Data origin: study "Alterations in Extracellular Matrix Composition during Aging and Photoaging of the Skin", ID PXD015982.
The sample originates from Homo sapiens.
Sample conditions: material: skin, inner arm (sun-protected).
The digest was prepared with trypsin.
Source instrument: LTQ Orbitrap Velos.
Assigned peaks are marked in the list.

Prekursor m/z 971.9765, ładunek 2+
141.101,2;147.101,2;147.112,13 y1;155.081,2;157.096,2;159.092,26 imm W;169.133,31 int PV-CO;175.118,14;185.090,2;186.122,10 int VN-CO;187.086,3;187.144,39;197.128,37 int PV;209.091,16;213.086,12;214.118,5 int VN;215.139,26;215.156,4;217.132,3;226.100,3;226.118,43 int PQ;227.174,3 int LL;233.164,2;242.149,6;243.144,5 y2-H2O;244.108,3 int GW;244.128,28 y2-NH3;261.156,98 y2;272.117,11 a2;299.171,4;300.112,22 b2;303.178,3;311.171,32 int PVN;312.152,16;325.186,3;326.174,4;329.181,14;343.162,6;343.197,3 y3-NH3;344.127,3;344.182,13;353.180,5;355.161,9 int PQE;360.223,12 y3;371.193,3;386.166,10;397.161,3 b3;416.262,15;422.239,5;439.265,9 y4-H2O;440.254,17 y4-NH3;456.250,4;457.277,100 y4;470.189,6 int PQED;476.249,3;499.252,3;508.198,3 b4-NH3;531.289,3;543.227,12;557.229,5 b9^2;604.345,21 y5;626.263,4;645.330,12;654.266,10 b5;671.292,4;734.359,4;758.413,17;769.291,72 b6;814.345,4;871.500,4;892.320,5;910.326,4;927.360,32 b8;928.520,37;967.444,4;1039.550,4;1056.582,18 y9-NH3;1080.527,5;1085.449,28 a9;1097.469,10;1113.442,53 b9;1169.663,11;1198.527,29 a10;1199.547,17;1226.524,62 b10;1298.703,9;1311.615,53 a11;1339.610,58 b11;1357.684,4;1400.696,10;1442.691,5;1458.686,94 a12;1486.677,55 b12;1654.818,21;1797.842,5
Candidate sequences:
- C[+39.9949]RPQEDTGWLLFPVNK, 0.75
- something else, 0.25
Observed mass: 1941.938 Da